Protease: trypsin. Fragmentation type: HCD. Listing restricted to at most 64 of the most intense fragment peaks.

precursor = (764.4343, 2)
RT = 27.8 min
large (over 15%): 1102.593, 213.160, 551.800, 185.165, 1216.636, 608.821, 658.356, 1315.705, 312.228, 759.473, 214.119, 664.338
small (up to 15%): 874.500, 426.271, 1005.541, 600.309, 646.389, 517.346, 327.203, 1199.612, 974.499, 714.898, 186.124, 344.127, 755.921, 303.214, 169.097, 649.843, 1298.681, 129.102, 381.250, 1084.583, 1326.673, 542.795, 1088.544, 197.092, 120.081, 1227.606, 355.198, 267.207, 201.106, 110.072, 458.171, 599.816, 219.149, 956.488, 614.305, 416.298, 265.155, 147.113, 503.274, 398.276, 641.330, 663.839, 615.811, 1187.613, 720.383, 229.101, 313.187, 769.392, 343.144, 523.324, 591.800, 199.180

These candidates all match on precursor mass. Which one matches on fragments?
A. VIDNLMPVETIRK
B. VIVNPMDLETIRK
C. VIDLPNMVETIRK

VIVNPMDLETIRK, option B. For the b and y ions, the match counts are 9 for A, 21 for B and 9 for C.

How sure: 0.99
Fragment ions:
129.102 → y1-18
147.113 → y1
185.165 → a2
186.124 → internal VN-28
201.106 → internal PM-28
213.160 → b2
214.119 → internal VN
229.101 → internal PM
303.214 → y2
312.228 → b3
327.203 → internal IVN
343.144 → internal NPM
344.127 → internal PMD
398.276 → a4
416.298 → y3
426.271 → b4
458.171 → internal NPMD
503.274 → y8(2+)
517.346 → y4
523.324 → b5
542.795 → y9-18(2+)
551.800 → y9(2+)
599.816 → y10-18(2+)
600.309 → y10-17(2+)
608.821 → y10(2+)
646.389 → y5
649.843 → y11-17(2+)
658.356 → y11(2+)
714.898 → y12(2+)
755.921 → prec-17(2+)
759.473 → y6
769.392 → b7
874.500 → y7
1005.541 → y8
1084.583 → y9-18
1102.593 → y9
1199.612 → y10-17
1216.636 → y10
1298.681 → y11-17
1315.705 → y11